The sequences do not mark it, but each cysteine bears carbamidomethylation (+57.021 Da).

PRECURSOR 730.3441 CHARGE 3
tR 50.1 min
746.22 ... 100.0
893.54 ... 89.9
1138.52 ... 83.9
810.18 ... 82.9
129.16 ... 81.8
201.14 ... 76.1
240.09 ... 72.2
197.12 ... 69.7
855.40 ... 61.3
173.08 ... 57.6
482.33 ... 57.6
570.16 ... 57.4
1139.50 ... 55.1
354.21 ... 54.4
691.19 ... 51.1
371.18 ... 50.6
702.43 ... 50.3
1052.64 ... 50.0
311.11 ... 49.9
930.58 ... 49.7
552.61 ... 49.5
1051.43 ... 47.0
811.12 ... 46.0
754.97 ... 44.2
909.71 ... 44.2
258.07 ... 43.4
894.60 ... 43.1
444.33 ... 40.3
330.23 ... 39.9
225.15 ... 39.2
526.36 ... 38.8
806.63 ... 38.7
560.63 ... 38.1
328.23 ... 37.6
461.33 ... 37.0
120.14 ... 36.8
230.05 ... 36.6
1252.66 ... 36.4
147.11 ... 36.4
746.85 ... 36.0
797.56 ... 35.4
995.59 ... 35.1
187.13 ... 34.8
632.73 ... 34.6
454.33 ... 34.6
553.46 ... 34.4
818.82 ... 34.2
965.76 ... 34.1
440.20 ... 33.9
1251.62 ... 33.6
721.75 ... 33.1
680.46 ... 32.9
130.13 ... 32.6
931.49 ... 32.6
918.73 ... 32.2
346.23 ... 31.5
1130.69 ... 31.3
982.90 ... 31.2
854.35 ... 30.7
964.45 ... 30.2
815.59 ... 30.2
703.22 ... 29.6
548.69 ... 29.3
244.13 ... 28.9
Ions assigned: [(147.11, "y1 +K"), (346.23, "y3 +KA"), (461.33, "y4 +D"), (806.63, "y7 +SEE"), (893.54, "y8 +S"), (964.45, "y9 +A"), (526.36, "y10++ +S"), (1251.62, "y12 +LS"), (691.19, "y13++ +E"), (754.97, "y14++ +Q"), (818.82, "y15++ +Q"), (854.35, "y16++ +A"), (918.73, "y17++ +Q"), (982.90, "y18++ +E"), (225.15, "b2 +[-17.0265]-QL"), (354.21, "b3 +E"), (482.33, "b4 +Q"), (328.23, "y3-H2O"), (197.12, "a2"), (1051.43, "y10 or b9"), (1138.52, "y11 or b10"), (894.60, "y8 isotope")]
Best match: [-17.0265]-QLEQAQQELSSASSEEDKAK
How sure: high, 99%
Theoretical neutral mass: 2188.0132 Da | Error: -1.2 ppm | Bond coverage: 14 of 19 | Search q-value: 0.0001 | Protein match: ATP synthase F(1) complex subunit delta, mitochondrial (A0A913WY29) | Taxon: Exaiptasia diaphana | Order taken from the database: Q1-L2, L9-S10, S14-E16, K18-A19

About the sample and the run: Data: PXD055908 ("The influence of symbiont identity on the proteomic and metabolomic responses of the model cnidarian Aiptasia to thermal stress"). The sample material stems from Exaiptasia diaphana. The sample: material: host tissue fraction (symbionts removed). Cleaved with trypsin. Mass spectrometer: Orbitrap Fusion Lumos. Fragmentation method: HCD. Low-resolution MS/MS; allow 0.5 m/z on fragment masses.